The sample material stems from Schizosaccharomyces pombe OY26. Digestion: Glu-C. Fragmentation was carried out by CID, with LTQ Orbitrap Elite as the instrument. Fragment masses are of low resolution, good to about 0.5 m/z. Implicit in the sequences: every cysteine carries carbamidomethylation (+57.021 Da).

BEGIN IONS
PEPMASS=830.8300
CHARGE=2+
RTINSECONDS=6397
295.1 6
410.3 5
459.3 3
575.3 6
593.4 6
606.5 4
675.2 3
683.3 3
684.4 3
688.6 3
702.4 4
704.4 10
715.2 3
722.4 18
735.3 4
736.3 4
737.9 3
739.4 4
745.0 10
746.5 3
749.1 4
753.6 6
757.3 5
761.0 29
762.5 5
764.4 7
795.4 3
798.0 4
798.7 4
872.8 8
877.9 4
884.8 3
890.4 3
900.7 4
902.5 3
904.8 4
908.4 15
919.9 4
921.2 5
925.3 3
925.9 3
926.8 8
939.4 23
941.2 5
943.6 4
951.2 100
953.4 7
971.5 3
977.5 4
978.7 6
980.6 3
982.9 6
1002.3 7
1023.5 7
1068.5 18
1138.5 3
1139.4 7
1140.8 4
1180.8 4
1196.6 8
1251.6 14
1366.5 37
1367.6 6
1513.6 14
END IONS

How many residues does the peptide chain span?
15 residues in total.

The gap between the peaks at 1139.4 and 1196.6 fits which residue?
The gap amounts to 57.2; the matching residue is glycine (G) at residue mass 57.0.

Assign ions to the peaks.
295.1	y(2)
410.3	y(3)
939.4	y(8)
1068.5	y(9)
1139.4	y(10)
1196.6	y(11)
593.4	b(6)
722.4	b(7)
908.4	b(9)
1023.5	b(10)
1138.5	b(11)
1251.6	b(12)
1366.5	b(13)
1513.6	b(14)
735.3	y(6)-H2O
575.3	b(6)-H2O
704.4	b(7)-H2O
890.4	b(9)-H2O
1367.6	b(13) M+1

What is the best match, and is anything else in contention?
#1 TDTFGAEGEDDLDFE	0.99

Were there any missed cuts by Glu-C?
2 (after E7 and E9).